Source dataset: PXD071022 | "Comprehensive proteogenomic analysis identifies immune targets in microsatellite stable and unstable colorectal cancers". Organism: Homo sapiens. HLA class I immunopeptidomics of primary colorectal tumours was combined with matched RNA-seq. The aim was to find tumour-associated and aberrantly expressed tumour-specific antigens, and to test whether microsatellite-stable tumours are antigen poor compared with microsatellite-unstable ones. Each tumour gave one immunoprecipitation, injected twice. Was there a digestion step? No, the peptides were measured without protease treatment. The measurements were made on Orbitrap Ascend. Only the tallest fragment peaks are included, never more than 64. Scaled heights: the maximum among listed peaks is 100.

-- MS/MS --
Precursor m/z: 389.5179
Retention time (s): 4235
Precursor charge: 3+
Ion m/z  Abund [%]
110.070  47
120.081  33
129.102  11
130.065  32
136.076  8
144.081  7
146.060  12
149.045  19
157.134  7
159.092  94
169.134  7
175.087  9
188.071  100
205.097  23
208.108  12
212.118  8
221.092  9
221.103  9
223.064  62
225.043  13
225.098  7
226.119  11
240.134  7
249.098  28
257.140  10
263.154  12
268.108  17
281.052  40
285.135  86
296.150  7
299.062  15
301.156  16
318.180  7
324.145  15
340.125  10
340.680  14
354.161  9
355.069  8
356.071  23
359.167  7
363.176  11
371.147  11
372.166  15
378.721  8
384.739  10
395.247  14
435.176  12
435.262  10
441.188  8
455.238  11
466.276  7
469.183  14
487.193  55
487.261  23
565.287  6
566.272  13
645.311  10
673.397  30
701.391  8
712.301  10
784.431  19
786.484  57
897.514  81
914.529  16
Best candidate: FHSDPQHWL
Confidence in the match: 99%
Modifications: none
Share of listed intensity explained: 34%
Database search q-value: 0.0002
Measured neutral mass: 1165.532 Da
Order taken from the database: F1-H2, P5-Q6, W8-L9
Peaks accounted for: 318.18 = y2 | 455.24 = y3 | 340.68 = y5^2 | 285.14 = b2 | 372.17 = b3 | 487.19 = b4 | 712.30 = b6 | 565.29 = y4-H2O | 566.27 = y4-NH3 | 354.16 = b3-H2O | 469.18 = b4-H2O | 257.14 = a2 | 340.13 = int. HSD | 363.18 = int. PQH | 110.07 = immonium H | 120.08 = immonium F | 159.09 = immonium W